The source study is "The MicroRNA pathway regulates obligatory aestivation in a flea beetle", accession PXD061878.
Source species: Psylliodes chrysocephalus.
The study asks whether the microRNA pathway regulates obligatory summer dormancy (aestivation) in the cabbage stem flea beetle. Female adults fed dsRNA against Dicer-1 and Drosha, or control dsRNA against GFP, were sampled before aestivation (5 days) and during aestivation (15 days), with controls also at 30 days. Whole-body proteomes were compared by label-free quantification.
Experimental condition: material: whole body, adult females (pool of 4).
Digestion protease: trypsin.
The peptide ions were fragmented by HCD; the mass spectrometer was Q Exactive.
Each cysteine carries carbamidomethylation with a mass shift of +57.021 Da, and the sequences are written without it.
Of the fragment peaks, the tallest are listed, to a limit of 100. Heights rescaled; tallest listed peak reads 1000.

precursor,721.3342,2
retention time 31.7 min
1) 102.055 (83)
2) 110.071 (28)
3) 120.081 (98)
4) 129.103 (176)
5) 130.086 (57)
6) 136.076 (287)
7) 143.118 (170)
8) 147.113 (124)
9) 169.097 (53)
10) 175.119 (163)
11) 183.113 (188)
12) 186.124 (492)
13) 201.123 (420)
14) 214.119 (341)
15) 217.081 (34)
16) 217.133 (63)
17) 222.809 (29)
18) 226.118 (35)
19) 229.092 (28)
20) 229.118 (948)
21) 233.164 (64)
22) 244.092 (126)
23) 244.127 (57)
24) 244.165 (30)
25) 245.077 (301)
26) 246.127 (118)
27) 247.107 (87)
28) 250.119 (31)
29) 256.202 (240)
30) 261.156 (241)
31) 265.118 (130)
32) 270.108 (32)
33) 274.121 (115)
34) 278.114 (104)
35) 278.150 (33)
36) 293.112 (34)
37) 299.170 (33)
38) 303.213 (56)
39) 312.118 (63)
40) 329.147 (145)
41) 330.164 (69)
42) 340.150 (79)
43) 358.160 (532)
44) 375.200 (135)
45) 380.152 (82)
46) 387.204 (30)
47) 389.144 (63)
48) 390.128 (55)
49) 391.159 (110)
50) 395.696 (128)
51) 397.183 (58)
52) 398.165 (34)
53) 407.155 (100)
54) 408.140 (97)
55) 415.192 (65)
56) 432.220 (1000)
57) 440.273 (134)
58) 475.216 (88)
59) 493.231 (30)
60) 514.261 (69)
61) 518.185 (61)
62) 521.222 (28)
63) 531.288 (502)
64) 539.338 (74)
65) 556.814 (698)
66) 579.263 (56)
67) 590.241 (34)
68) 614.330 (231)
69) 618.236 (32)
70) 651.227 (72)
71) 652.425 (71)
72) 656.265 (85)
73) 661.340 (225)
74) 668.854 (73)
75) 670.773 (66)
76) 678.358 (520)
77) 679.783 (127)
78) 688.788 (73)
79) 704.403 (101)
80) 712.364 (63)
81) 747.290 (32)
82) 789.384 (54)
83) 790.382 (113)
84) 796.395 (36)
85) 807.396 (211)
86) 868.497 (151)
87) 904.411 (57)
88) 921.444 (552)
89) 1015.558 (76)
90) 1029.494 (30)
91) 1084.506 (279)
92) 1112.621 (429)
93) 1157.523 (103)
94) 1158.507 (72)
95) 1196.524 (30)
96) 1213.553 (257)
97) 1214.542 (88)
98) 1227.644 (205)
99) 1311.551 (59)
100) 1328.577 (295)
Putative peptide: IDEYNEFVGNNK, probability 99%
Matched intensity: 57%
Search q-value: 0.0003
Protein: NIPSNAP domain-containing protein (PSYICH_LOCUS609, A0A9P0G696)
Precursor neutral mass: 1440.654 Da
Residues the ladder does not order: none
Assignments: 102.06: imm E, 120.08: imm F, 129.10: y1-H2O, 130.09: y1-NH3, 136.08: imm Y, 147.11: y1, 201.12: a2, 217.08: int(DE-CO), 229.09: int(NN), 229.12: b2, 244.09: int(NE), 244.13: y2-NH3, 245.08: int(DE), 250.12: int(YN-CO), 261.16: y2, 265.12: int(EY-CO), 278.11: int(YN), 293.11: int(EY), 330.16: a3, 340.15: b3-H2O, 358.16: b3, 375.20: y3, 389.14: int(EYN-H2O), 390.13: int(DEY-H2O), 391.16: int(NEF), 407.16: int(EYN), 408.14: int(DEY), 415.19: y4-NH3, 432.22: y4, 493.23: a4, 514.26: y5-NH3, 521.22: b4, 531.29: y5, 618.24: b5-NH3, 678.36: y6, 747.29: b6-NH3, 789.38: y7-H2O, 790.38: y7-NH3, 807.40: y7, 904.41: y8-NH3, 921.44: y8, 1084.51: y9, 1196.52: y10-NH3, 1213.55: y10, 1311.55: y11-NH3, 1328.58: y11